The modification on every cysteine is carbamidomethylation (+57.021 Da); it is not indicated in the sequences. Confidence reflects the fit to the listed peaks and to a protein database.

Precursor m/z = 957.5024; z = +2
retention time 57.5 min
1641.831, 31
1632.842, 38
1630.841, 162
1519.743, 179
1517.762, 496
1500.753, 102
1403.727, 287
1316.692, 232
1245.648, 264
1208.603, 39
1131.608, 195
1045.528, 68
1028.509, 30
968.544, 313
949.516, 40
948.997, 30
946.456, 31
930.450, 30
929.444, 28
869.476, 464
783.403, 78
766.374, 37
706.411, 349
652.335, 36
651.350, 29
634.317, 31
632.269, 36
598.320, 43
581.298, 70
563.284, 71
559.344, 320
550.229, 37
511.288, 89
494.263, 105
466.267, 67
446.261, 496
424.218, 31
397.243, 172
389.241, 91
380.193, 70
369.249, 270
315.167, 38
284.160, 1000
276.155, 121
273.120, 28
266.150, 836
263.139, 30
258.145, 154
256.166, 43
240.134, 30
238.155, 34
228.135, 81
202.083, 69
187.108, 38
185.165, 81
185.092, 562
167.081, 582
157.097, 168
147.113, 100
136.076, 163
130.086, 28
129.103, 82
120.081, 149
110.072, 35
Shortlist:
#1 PSVINSANYVYFLGLEK (firm)
Modified residues: none | Elemental formula: C90H136N20O26 | Mass error: -1.7 ppm | Cleavages seen: 15 of 16 | Taxon: Homo sapiens | Observed mass: 1912.990 Da | Stretches of unproven order: P1-S2
Marked peaks: 284.160 b3; 266.150 b3-H2O; 167.081 b2-H2O; 185.092 b2; 446.261 y4; 1517.762 y13; 869.476 y7; 706.411 y6; 559.344 y5; 968.544 y8; 1403.727 y12; 369.249 a4; 1245.648 y10; 1316.692 y11; 1131.608 y9; 397.243 b4; 157.097 a2; 136.076 Imm-Y; 1630.841 y14; 258.145 y2-H2O; 120.081 Imm-F; 276.155 y2; 494.263 b5-NH3; 1500.753 y13-NH3; 147.113 y1; 389.241 y3; 511.288 b5; 129.103 y1-H2O; 228.135 internal IN; 783.403 b8; 581.298 b6-NH3; 202.083 internal NS; 1045.528 b10; 598.320 b6; 256.166 a3; 1208.603 b11; 187.108 internal SV; 315.167 internal INS; 766.374 b8-NH3; 652.335 b7-NH3; 946.456 b9; 1028.509 b10-NH3; 263.139 internal YV; 948.997 p-NH3^2+; 930.450 b9-NH3 isotope; 651.350 b7-H2O; 929.444 b9-NH3; 130.086 y1-NH3; 273.120 internal NSA

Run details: Origin (species): Homo sapiens. Fragmentation technique: HCD.